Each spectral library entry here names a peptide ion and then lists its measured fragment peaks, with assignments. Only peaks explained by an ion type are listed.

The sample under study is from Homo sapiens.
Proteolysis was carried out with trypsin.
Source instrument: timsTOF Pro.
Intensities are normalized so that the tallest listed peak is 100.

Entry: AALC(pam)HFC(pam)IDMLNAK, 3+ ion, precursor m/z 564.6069
pk 332.193 14 <y3>, pk 428.254 14 <y4-NH3>, pk 572.265 11 <LC(pam)HF internal>
pk 576.318 24 <y5>, pk 631.803 19 <y10²⁺>, pk 633.229 21 <C(pam)HFC(pam) internal>
pk 691.345 64 <y6>, pk 710.314 13 <y11-NH3²⁺>, pk 714.337 12 <b6>
pk 766.855 15 <y12-NH3²⁺>, pk 775.369 47 <y12²⁺>, pk 775.871 65 <y12²⁺ 13C>
pk 804.432 54 <y7>, pk 888.386 37 <b7>, pk 978.469 60 <y8>
pk 1125.537 100 <y9>, pk 1620.771 59 <y13>
Est. probability: 99%